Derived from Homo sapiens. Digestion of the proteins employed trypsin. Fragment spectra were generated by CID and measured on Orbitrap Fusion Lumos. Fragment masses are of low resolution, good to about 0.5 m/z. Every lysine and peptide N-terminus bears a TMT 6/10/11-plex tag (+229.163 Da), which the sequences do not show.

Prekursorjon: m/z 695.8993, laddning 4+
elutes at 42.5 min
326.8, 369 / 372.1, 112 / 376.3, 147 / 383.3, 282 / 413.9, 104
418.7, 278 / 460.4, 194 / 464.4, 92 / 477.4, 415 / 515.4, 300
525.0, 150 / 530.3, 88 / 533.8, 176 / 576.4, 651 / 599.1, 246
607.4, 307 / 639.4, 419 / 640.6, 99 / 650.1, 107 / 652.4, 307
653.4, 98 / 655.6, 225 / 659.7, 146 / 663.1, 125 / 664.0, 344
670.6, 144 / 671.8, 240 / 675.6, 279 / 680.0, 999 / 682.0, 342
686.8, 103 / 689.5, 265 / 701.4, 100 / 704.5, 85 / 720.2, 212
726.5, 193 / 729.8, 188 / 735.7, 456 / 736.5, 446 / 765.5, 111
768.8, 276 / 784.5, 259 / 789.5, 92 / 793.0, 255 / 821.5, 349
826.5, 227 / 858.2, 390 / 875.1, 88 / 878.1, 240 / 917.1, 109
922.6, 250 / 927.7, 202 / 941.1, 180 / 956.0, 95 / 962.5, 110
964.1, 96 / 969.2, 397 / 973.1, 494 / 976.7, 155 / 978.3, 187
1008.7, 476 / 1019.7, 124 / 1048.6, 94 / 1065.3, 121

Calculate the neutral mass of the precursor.
Taking the proton mass 1.00728 off the m/z and then multiplying by 4 gives 2779.568 Da.

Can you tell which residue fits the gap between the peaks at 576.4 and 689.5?
For a gap of 113.1, the match is leucine or isoleucine (L/I), with residue mass 113.1.

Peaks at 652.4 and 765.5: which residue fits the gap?
The gap comes to 113.1. The residue that fits is leucine or isoleucine (L/I), residue mass 113.1.

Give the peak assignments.
y1 376.3 | y2 477.4 | y3 576.4 | y4 689.5 | y5 826.5 | y5++ 413.9 | y6++ 464.4 | y9++ 599.1 | y10++ 655.6 | y11++ 720.2 | y12++ 784.5 | y13++ 858.2 | y14++ 922.6 | y15++ 973.1 | y16++ 1008.7 | y17++ 1065.3 | b3 515.4 | b4 652.4 | b4++ 326.8 | b5 765.5 | b5++ 383.3 | b8++ 533.8 | b9++ 607.4 | b10++ 671.8 | b12++ 793.0 | b13++ 821.5 | b14++ 878.1 | b16++ 978.3 | b16-H2O++ 969.2 | y6 or b15++ 927.7 | b4 isotope 653.4

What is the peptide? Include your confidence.
TALHLATEM[Oxidation]EELGLVTHLVTK
P(correct): 99%
Could also be: none

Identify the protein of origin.
Nuclear factor NF-kappa-B p100 subunit (NFKB2, Q00653), residues 636 to 656.

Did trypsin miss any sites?
It has none.

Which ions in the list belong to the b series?
b3, b4, b5, b8, b9, b10, b12, b13, b14 and b16.